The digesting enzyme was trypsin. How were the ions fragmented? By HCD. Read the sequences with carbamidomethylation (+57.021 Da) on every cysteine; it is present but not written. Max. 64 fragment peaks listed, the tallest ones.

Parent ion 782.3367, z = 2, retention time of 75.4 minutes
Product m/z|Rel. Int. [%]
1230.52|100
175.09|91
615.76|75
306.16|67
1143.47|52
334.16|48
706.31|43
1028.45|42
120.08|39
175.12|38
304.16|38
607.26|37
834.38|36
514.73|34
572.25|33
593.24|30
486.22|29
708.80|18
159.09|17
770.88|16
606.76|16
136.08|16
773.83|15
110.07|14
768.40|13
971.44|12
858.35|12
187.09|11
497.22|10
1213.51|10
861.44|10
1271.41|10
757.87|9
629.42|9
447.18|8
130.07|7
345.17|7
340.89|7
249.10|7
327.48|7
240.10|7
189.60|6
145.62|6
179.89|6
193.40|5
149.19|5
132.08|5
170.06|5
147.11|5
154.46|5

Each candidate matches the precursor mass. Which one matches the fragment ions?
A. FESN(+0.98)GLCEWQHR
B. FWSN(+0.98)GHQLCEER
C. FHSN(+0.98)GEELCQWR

B
Matched ions (b and y): 3 for A, 16 for B and 2 for C.

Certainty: 0.99
Identified fragments:
1230.52 y10
615.76 y10++
306.16 a2
1143.47 y9
334.16 b2
706.31 y5
1028.45 y8
120.08 immonium F
175.12 y1
304.16 y2
834.38 y6
514.73 y8++
572.25 y9++
593.24 b5
486.22 b8++
708.80 y11++
159.09 immonium W
606.76 y10-H2O++
110.07 immonium H
971.44 b8
858.35 b7